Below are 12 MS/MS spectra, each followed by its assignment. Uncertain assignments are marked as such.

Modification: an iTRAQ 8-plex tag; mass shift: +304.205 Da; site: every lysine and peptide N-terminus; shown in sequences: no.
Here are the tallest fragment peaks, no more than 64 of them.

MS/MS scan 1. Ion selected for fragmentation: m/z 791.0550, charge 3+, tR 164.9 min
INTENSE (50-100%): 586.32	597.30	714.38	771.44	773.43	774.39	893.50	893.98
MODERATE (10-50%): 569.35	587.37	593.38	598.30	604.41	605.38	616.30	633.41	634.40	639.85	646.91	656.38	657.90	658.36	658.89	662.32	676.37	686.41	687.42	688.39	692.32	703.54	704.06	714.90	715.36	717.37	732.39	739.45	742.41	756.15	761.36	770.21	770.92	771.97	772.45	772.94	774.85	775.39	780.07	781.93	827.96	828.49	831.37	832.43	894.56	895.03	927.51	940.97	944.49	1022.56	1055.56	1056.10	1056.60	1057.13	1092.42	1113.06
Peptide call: EQQNAFYEILNMPNLNE [0.90]
Interpreted peaks: 893.50 [b12^2+]; 714.38 [b9^2+]; 586.32 [y5]; 1055.56 [b15^2+]; 770.92 [b10^2+]; 831.37 [y7]; 827.96 [b11^2+]; 657.90 [b8^2+]; 717.37 [y6]; 662.32 [a3]; 587.37 [y5 isotope]; 832.43 [y7 isotope]; 944.49 [y8]; 1022.56 [b6]

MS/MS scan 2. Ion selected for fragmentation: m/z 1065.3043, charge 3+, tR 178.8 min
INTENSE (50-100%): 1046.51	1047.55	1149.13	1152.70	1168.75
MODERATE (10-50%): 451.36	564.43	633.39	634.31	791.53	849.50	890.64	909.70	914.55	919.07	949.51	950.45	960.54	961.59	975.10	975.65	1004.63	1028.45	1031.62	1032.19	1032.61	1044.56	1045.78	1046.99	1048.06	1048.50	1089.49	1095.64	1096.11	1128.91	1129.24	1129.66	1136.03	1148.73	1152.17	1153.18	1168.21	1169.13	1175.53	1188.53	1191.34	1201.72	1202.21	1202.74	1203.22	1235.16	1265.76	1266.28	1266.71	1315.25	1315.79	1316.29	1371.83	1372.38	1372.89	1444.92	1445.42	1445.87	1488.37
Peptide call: YLTDDKLSQYLIQLVQVLK via the M+1 peak [0.80]; or YLTDDKLSQ[Deamidated]YLIQLVQVLK [0.05]
Deamidation and a 13C precursor both add about 1 Da.
Interpreted peaks (best match): 1201.72 [b15^2+]; 1095.64 [b13^2+]; 1152.17 [b14^2+]; 1031.62 [b12^2+]; 451.36 [y1]; 1315.25 [b17^2+]; 791.53 [y4]; 890.64 [y5]; 564.43 [y2]; 909.70 [b10-18^2+ or y18^3+]; 975.10 [b11^2+]; 1371.83 [b18^2+]; 1265.76 [b16^2+]

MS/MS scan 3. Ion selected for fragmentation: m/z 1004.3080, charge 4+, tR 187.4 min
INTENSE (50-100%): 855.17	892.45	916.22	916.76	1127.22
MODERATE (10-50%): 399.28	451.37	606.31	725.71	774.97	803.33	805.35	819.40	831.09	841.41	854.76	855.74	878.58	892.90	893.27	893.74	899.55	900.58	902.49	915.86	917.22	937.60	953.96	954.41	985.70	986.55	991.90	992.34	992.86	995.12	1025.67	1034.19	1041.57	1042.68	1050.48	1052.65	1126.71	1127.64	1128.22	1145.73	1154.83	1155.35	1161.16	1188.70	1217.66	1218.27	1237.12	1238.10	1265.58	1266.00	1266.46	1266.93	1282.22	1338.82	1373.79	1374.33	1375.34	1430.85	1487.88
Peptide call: N[Deamidated]KDQEVNFQEYVAFLGALALIYNEALK [0.30]; or NKDQEVN[Deamidated]FQEYVAFLGALALIYNEALK [0.20]; or NKDQ[Deamidated]EVNFQEYVAFLGALALIYNEALK [0.15]; or NKDQEVNFQ[Deamidated]EYVAFLGALALIYNEALK [0.15]
The doubt is over which residue is modified.
Interpreted peaks (best match): 451.37 [y1]; 878.58 [y5]; 1041.57 [y6]; 1218.27 [b15^2+]; 1374.33 [b19^2+]; 1154.83 [y7]; 1338.82 [y9 or b18^2+]; 1282.22 [b17^2+]; 1430.85 [b20^2+]; 1052.65 [b12^2+]

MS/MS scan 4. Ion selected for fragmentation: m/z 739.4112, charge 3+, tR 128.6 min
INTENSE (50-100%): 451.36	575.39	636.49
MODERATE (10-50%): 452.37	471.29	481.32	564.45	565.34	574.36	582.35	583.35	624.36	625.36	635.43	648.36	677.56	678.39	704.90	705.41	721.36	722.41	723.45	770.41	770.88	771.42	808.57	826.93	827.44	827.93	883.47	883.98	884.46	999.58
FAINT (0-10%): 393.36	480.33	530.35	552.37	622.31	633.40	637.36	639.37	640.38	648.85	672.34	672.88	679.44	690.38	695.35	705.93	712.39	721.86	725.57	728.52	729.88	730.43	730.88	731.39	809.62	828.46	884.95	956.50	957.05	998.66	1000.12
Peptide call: FNGNTLDNDIMLIK [0.99]
Interpreted peaks: 451.36 [y1]; 564.45 [y2]; 826.93 [b12^2+]; 770.41 [b11^2+]; 704.90 [b10^2+]; 883.47 [b13^2+ or y13^2+]; 677.56 [y3]; 808.57 [y4]; 648.36 [b9^2+]; 565.34 [y2 isotope]; 809.62 [y4 isotope]; 633.40 [y8^2+]; 639.37 [b9-18^2+]

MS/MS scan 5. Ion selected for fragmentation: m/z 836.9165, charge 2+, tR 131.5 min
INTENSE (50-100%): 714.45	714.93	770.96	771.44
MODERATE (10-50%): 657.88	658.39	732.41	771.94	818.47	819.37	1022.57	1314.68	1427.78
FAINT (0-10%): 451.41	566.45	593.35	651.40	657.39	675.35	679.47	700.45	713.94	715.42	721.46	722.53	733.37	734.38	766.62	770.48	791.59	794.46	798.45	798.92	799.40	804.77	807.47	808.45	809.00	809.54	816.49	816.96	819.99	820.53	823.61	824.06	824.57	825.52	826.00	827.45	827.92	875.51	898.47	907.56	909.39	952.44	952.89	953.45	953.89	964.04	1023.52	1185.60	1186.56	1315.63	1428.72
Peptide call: EQQNAFYEILN [0.85]
Interpreted peaks: 1427.78 [b9]; 1314.68 [b8]; 1022.57 [b6]; 1428.72 [b9 isotope]; 1185.60 [b7]; 798.45 [y6]; 1315.63 [b8 isotope]; 875.51 [b5]; 1023.52 [b6 isotope]; 1186.56 [b7 isotope]; 651.40 [y5]; 827.92 [precursor-18^2+]

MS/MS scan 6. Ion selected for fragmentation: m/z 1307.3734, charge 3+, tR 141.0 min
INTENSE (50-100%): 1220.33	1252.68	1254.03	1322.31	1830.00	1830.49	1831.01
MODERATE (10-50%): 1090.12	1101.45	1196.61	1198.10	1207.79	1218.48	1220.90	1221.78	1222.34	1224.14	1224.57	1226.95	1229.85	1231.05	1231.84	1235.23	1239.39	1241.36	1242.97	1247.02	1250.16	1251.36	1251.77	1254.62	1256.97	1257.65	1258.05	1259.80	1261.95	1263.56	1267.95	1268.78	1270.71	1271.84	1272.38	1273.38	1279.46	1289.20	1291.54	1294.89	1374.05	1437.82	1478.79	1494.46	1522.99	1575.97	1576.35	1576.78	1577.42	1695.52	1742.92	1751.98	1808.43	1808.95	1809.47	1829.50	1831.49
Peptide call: IITHPNFN[Deamidated]GNTLDNDIMLIKLSSPATLN[Deamidated]SR [0.25]; or IITHPNFNGNTLDN[Deamidated]DIMLIKLSSPATLN[Deamidated]SR [0.20]; or IITHPNFNGN[Deamidated]TLDNDIMLIKLSSPATLN[Deamidated]SR [0.10]
The doubt is over which residue is modified.
Interpreted peaks (best match): 1830.00 [b28^2+]; 1751.98 [y29^2+]; 1576.35 [y26^2+]; 1742.92 [b13]; 1478.79 [y11]; 1494.46 [b21^2+]; 1224.57 [b8-18]; 1254.62 [y20^2+]; 1695.52 [y28^2+]; 1437.82 [b20^2+]

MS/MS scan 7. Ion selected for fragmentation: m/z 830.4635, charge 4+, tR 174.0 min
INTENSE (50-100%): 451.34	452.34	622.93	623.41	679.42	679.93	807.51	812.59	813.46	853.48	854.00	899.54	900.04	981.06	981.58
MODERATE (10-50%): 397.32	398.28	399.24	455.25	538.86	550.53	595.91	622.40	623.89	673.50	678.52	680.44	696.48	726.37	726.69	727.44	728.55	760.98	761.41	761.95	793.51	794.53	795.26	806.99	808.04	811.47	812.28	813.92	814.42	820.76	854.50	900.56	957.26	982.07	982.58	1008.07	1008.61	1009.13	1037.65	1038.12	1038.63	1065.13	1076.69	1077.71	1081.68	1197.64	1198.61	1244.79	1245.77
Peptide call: FPQYLQYLYQGPIVLNPWDQVK via the M+1 peak [0.75]; or FPQYLQYLYQ[Deamidated]GPIVLNPWDQVK [0.05]
Deamidation and a 13C precursor both add about 1 Da.
Interpreted peaks (best match): 981.06 [y14^2+]; 452.34 [b1]; 451.34 [y1]; 853.48 [b11^2+]; 899.54 [y13^2+]; 806.99 [y11^2+]; 1076.69 [y6]; 1077.71 [y6 isotope]; 397.32 [y4^2+]; 1081.68 [b6]; 538.86 [y6^2+]; 550.53 [y2]; 793.51 [y4]; 1037.65 [y15^2+]; 678.52 [y3]; 1244.79 [b7]; 1245.77 [b7 isotope]; 1008.07 [b14^2+]; 595.91 [y7^2+]

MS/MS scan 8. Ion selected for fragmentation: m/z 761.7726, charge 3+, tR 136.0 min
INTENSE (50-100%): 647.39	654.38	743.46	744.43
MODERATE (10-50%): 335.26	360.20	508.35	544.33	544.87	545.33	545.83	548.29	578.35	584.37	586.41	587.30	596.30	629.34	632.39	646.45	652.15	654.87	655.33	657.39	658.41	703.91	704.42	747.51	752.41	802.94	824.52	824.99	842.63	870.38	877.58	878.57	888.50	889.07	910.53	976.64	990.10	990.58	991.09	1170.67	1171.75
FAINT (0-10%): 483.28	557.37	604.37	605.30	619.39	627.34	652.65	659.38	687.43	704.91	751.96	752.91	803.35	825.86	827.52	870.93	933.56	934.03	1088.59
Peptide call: ILTYDFIHVIQQGK [0.99]
Interpreted peaks: 654.38 [b8^2+]; 703.91 [b9^2+]; 877.58 [y5]; 508.35 [y2]; 824.52 [b11^2+]; 1170.67 [b7]; 632.39 [b3]; 888.50 [b12^2+]; 878.57 [y5 isotope]; 976.64 [y6]; 1171.75 [b7 isotope]; 910.53 [b5]; 619.39 [y3-17]; 933.56 [y13^2+]; 557.37 [y7^2+]; 687.43 [y9^2+]; 604.37 [a3]

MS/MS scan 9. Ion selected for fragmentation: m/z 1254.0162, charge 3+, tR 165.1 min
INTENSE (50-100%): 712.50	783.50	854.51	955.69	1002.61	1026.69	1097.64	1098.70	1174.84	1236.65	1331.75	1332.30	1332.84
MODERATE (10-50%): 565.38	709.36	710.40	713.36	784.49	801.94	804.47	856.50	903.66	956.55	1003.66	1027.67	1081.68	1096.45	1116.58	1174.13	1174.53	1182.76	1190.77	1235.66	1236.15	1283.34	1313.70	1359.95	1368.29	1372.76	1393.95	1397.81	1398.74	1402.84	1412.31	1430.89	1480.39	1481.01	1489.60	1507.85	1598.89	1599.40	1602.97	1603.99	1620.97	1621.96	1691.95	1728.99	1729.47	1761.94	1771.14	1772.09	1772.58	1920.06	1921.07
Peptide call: SGLIEVVSTSETIADIQLNSSNVAATAAFNK via the M+1 peak [0.90]; or SGLIEVVSTSETIADIQ[Deamidated]LNSSNVAATAAFNK [0.05]
Deamidation and a 13C precursor both add about 1 Da.
Interpreted peaks (best match): 854.51 [y5]; 955.69 [y6]; 1331.75 [b23^2+]; 1097.64 [y8]; 1002.61 [b7]; 783.50 [y4]; 1026.69 [y7]; 712.50 [y3]; 1003.66 [b7 isotope]; 1620.97 [b13]; 1621.96 [b13 isotope]; 1920.06 [b16]; 1397.81 [y11]; 1190.77 [b9]; 1602.97 [b13-18]; 565.38 [y2]; 1027.67 [y7 isotope]; 713.36 [y3 isotope]; 956.55 [y6 isotope]; 856.50 [y14^2+]; 1691.95 [b14]; 903.66 [b6]; 1921.07 [b16 isotope]; 1402.84 [b25^2+]; 1398.74 [y11 isotope]; 804.47 [b5]; 1598.89 [y13]; 1393.95 [b25-18^2+]; 1603.99 [b13-18 isotope]; 1507.85 [b12]; 784.49 [y4 isotope]; 1599.40 [y28^2+]

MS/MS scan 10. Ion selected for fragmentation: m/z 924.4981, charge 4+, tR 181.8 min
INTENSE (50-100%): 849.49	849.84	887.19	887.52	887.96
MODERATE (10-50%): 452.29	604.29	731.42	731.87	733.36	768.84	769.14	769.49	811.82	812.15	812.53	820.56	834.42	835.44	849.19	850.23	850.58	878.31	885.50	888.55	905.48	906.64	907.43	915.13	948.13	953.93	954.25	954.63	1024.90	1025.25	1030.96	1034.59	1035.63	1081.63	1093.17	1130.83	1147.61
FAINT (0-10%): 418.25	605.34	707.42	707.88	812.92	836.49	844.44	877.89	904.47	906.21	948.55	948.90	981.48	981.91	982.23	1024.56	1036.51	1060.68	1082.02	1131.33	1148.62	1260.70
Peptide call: FPAASSDNTEHLIKAIEILISTEWNER via the M+2 peak [0.95]
Interpreted peaks: 887.52 [b19^3+]; 849.84 [b18^3+]; 812.15 [b17^3+]; 1034.59 [y8]; 604.29 [y4]; 834.42 [y6]; 1035.63 [y8 isotope]; 733.36 [y5]; 731.42 [b11^2+ or b15^3+]; 1147.61 [y9]; 905.48 [y20^3+]; 835.44 [y6 isotope]; 452.29 [b1]; 707.42 [y15^3+ or b14^3+]; 1260.70 [y10]; 605.34 [y4 isotope]; 844.44 [b13^2+]; 1148.62 [y9 isotope]; 418.25 [y3]

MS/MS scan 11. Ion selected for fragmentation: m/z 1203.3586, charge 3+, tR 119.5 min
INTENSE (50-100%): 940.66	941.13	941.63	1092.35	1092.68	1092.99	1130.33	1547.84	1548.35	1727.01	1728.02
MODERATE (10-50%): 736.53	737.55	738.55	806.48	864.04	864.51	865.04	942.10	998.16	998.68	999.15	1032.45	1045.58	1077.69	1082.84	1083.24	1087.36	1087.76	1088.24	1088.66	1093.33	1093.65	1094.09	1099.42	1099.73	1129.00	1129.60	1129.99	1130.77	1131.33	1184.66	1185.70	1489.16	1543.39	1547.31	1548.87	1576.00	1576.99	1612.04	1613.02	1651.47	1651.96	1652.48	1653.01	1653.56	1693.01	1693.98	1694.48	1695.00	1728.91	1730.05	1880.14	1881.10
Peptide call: NGFIQSLKDDPSVSKEILAEAK via the M+2 peak [0.40]; or N[Deamidated]GFIQSLKDDPSVSKEILAEAK via the M+1 peak [0.15]
Deamidation and a 13C precursor both add about 1 Da.
Interpreted peaks (best match): 940.66 [y12^2+]; 1728.02 [b10 isotope]; 1727.01 [b10]; 864.51 [b5]; 864.04 [b10^2+]; 1881.10 [y12 isotope]; 1880.14 [y12]; 998.16 [y13^2+]; 1612.04 [b9]; 1613.02 [b9 isotope]; 806.48 [b9^2+]; 1077.69 [y7]; 736.53 [b4]

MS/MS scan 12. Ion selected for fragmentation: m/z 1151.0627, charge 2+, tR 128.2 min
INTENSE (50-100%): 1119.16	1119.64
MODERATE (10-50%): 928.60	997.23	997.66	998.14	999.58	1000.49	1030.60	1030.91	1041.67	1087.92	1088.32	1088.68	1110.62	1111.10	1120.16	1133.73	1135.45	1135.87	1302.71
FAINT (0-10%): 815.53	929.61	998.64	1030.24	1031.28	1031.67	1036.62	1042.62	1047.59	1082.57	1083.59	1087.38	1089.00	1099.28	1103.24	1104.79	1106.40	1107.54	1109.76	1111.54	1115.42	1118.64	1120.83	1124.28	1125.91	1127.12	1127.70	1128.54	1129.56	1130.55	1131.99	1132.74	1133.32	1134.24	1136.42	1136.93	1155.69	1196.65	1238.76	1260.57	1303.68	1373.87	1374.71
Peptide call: AFYEILNM[Oxidation]PNLNEEQR [0.45]
Interpreted peaks: 999.58 [y8]; 928.60 [b5]; 1302.71 [b8]; 1000.49 [y8 isotope]; 1041.67 [b6]; 815.53 [b4]; 1260.57 [y10]; 1303.68 [b8 isotope]; 1042.62 [b6 isotope]; 1155.69 [b7]; 1128.54 [y9-18]; 929.61 [b5 isotope]; 1127.70 [a7]

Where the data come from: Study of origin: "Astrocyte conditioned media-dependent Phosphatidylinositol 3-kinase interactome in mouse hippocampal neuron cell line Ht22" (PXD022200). Organism of origin: Mus musculus. Light formalin crosslinking, p85 PI3K immunoprecipitation, urea denaturation, TCEP/4-vinylpyridine, trypsin digest, iTRAQ 8plex, pooled; C18 pH 2 cleanup plus high-pH RP fractions; 260-min nano-LC C18, Orbitrap Fusion SPS-MS3 reporter quantification. Sample details: strain: Ht22; material: cells; extract: PI3K p85 immunoprecipitate; mixed channels: astrocyte conditioned media x3, cell-free media x3, blocking-peptide negative control. Cleavage enzyme: trypsin. Spectra were recorded on Orbitrap Fusion using CID fragmentation. Fragments were measured at unit resolution, so match them within 0.5 m/z.